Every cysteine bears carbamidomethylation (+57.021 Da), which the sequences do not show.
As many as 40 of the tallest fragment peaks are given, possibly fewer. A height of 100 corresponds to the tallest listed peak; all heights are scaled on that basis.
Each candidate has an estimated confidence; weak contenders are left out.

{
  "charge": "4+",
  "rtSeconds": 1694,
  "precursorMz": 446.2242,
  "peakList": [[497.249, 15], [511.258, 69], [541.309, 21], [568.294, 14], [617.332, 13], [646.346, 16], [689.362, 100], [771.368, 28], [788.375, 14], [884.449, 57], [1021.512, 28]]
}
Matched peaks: y5 541.31; y7 +DD 771.37; y8 +L 884.45; y9 +H 1021.51; y9++ 511.26; y11++ +VI 617.33; y13++ +SG 689.36; b10-H2O++ 497.25
Possible identities:
1. STSESGVIHLDDHGISK, 0.90
Modified residues: none
Calculated mass: 1780.8592 Da
Matched intensity: 88%
Backbone bonds with an ion: 6 of 16
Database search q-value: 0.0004
Residues the ladder does not order: S1-E4, S5-G6, V7-I8, H13-K17

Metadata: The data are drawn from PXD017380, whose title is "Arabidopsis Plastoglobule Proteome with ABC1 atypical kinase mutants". Sample species: Arabidopsis thaliana. Sample details: strain: Col-0; time: 2.5 weeks growth; medium: soil, 16 hour photoperiod. Peptides were produced with trypsin as the protease. Mass spectrometer: Q Exactive.